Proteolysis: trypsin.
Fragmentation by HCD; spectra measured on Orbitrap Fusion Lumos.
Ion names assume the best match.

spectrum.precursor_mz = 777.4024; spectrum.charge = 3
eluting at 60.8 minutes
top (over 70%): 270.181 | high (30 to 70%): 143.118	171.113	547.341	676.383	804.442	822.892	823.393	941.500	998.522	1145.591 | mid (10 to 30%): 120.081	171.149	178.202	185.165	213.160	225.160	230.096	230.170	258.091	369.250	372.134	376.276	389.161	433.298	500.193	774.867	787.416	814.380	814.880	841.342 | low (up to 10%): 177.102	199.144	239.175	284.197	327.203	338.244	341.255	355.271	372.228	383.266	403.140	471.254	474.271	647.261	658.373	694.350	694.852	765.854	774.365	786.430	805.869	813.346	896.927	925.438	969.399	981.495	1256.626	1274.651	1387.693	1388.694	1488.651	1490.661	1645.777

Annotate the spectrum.
y1 +K[TMT6plex] (376.276), y2 +G (433.298), y3 +N (547.341), y4 +E (676.383), y5 +Q (804.442), y6 +H (941.500), y6(2+) (471.254), y7 +G (998.522), y8 +F (1145.591), y10 +NQ (1387.693), y10(2+) (694.350), y11(2+) +C[Carbamidomethyl] (774.365), y12(2+) +P (822.892), b2 +GL (171.113), b3 +V (270.181), b4 +V (369.250), y4-18 (658.373), y5-18 (786.430), y5-17 (787.416), y9-17 (1256.626), y11-17(2+) (765.854), y12-17(2+) (814.380), a2 (143.118), a4 (341.255), internal VV-28 (171.149), internal LV-28 (185.165), internal VV (199.144), internal LV (213.160), internal PC[Carbamidomethyl]-28 (230.096), internal PC[Carbamidomethyl] (258.091), internal PC[Carbamidomethyl]N (372.134), internal C[Carbamidomethyl]NQ (403.140), internal PC[Carbamidomethyl]NQ (500.193), internal PC[Carbamidomethyl]NQF (647.261), Imm-F (120.081), whole tag (230.170), y10(2+) iso1 (694.852), y11(2+) iso1 (774.867), y12-17(2+) iso1 (814.880), y12(2+) iso1 (823.393), y10 iso1 (1388.694)

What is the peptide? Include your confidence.
GLVVLGFPC[Carbamidomethyl]NQFGHQENGK[TMT6plex]
Confidence in the match: 99%